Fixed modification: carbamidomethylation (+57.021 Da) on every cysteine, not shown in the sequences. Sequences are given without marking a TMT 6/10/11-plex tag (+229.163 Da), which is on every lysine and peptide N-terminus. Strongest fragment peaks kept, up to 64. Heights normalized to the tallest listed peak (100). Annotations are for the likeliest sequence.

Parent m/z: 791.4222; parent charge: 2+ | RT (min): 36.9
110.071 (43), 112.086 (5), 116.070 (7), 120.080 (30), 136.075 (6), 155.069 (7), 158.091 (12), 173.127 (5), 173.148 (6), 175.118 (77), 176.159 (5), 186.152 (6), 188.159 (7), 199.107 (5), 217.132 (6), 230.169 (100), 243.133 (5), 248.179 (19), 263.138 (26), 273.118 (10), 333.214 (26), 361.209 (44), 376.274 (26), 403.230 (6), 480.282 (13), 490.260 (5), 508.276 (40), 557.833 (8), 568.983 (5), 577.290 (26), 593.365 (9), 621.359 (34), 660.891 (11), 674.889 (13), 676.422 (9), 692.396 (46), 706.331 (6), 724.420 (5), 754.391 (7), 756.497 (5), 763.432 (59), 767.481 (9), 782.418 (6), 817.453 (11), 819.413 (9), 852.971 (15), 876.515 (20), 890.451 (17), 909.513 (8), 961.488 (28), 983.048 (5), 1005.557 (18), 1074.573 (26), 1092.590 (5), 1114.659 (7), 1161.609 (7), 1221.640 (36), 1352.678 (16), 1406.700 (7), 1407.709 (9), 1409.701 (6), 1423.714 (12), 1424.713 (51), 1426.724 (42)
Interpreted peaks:
- y1, 175.12
- y3, 403.23
- y4, 490.26
- y5, 577.29
- y6, 706.33
- y7, 819.41
- y8, 890.45
- y9, 961.49
- y10, 1074.57
- y11, 1221.64
- b1, 361.21
- b2, 508.28
- b3, 621.36
- b4, 692.40
- b5, 763.43
- b6, 876.52
- b7, 1005.56
- b8, 1092.59
- y1-NH3, 158.09
- y2-NH3, 273.12
- b9-H2O, 1161.61
- a1, 333.21
- a2, 480.28
- a3, 593.37
- precursor-H2O^2, 782.42
- int LE, 243.13
- imm. R-NH3, 112.09
- imm. F, 120.08
- tag ion, 230.17
Plausible peptides:
  MFLAALESSLDR	almost certain
Mods: only the fixed ones
Mass error: -8.6 ppm
Explained intensity: 62%
Backbone bonds with an ion: 10 of 11
Precursor neutral mass: 1580.830 Da
Order not fixed by the main ion series: L10-D11

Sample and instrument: Protease used: trypsin. MS/MS fragmentation: HCD.